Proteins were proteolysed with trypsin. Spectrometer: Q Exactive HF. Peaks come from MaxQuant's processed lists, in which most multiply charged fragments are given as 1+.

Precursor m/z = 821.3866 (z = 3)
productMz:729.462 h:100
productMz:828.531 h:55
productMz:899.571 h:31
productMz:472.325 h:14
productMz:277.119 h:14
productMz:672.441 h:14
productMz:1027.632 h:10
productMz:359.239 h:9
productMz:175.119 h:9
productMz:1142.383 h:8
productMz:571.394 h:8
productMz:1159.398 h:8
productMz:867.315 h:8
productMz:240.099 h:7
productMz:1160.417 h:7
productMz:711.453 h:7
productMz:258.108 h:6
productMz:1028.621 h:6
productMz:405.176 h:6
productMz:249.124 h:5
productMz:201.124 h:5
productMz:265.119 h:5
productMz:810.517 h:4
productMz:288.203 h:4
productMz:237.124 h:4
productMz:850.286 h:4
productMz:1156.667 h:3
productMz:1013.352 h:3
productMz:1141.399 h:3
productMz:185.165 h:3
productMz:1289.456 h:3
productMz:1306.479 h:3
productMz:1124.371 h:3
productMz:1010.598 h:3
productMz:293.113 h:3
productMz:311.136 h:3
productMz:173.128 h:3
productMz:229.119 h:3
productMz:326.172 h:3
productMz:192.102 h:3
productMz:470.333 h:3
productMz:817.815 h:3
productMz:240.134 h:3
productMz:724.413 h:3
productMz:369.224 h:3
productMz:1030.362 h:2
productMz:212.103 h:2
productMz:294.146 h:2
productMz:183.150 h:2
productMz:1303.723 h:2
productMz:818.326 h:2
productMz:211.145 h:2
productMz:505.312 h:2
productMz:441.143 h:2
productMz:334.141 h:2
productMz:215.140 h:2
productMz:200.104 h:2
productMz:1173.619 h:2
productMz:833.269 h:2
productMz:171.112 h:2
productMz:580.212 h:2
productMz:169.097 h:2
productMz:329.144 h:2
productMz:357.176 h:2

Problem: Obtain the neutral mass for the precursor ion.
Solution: 2461.138 Da, which is the difference m/z − 1.00728 multiplied by 3.

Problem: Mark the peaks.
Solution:
- y1 +R, 175.119
- y2 +L, 288.203
- y3 +A, 359.239
- y4 +L, 472.325
- y5 +V, 571.394
- y6 +T, 672.441
- y7 +G, 729.462
- y8 +V, 828.531
- y9 +A, 899.571
- y10 +Q, 1027.632
- y11 +E, 1156.667
- y12 +F, 1303.723
- b2 +YT, 265.119
- b8, 867.315
- b9 +Y, 1030.362
- b11 +EF, 1306.479
- y7-H2O, 711.453
- y8-H2O, 810.517
- y10-NH3, 1010.598
- y10-H2O 2+, 505.312
- b3-H2O, 334.141
- b8-NH3, 850.286
- b9-NH3, 1013.352
- b10-H2O, 1141.399
- b10-NH3, 1142.383
- b11-NH3, 1289.456
- a2, 237.124
- int. AV, 171.112
- int. TV-CO, 173.128
- int. QA, 200.104
- int. TV, 201.124
- int. EQ-H2O, 240.099
- int. EF-CO, 249.124
- int. EQ, 258.108
- int. EF, 277.119
- int. YE, 293.113
- int. EQA-H2O, 311.136
- int. EQA, 329.144
- int. FEQ, 405.176

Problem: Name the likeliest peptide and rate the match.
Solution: YTSDDNGNYEFEQAVGTVLALR - secure

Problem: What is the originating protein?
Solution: Alanine--tRNA ligase (aars1, Q1LVL3), residues 514 to 535.

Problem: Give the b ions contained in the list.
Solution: b2, b8, b9 and b11.

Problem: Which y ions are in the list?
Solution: y1, y2, y3, y4, y5, y6, y7, y8, y9, y10, y11 and y12.

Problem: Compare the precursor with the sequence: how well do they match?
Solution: By calculation the m/z is 821.3872, which means an error of -0.7 ppm.